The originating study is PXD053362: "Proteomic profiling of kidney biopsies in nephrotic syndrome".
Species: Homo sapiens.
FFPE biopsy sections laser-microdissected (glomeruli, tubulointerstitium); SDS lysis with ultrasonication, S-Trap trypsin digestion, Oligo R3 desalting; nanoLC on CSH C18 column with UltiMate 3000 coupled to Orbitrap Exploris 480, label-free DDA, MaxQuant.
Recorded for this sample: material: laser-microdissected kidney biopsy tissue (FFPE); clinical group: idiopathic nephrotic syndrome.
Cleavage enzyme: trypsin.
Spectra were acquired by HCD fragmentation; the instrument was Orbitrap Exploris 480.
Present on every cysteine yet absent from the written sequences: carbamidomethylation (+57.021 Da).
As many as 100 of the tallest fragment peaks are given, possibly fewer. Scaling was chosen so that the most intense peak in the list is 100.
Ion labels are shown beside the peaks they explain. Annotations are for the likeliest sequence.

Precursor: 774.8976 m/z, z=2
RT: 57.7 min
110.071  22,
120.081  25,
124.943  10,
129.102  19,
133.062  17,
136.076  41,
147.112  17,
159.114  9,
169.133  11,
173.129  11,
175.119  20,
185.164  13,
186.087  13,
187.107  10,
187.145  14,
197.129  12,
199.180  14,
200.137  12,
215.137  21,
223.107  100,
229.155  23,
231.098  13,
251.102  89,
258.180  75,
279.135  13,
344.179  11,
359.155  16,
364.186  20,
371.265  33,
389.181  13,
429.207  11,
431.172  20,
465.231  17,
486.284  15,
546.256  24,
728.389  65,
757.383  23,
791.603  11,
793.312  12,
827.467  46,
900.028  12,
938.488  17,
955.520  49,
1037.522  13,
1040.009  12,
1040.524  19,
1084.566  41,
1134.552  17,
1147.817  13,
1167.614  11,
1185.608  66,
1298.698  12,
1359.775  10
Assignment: no peptide assigned
Measured neutral mass: 1547.781 Da